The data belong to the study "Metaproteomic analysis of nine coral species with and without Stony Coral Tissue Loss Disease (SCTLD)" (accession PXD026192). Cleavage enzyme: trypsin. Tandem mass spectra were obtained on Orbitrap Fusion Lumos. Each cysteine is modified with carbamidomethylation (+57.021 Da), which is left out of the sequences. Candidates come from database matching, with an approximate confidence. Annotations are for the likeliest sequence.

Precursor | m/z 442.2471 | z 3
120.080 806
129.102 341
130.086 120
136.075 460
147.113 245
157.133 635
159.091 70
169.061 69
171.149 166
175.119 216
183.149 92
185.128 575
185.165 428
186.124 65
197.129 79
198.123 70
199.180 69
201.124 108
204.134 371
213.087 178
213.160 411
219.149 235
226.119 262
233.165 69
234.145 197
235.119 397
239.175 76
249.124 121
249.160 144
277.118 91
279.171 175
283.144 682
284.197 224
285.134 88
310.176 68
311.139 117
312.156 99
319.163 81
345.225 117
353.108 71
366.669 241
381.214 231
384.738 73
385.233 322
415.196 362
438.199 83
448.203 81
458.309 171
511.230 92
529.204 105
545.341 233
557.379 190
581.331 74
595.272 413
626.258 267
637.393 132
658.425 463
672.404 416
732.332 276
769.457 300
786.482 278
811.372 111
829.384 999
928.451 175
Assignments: 147.113: y1 +K, 204.134: y2 +G, 319.163: y3 +D, 448.203: y4 +E, 595.272: y5 +F, 732.332: y6 +H, 366.669: y6²⁺, 829.384: y7 +P, 415.196: y7²⁺, 928.451: y8 +V, 185.128: b2 +LA, 129.102: y1-H2O, 130.086: y1-NH3, 186.124: y2-H2O, 811.372: y7-H2O, 157.133: a2, 284.197: int(ALV), 511.230: int(PHFE), 529.204: int(HFED), 626.258: int(PHFED), 120.080: imm F
Top hit: LALVVPHFEDGK
Certainty: secure, 98%
Share of listed intensity explained: 44%
Backbone bonds with an ion: 9 of 11
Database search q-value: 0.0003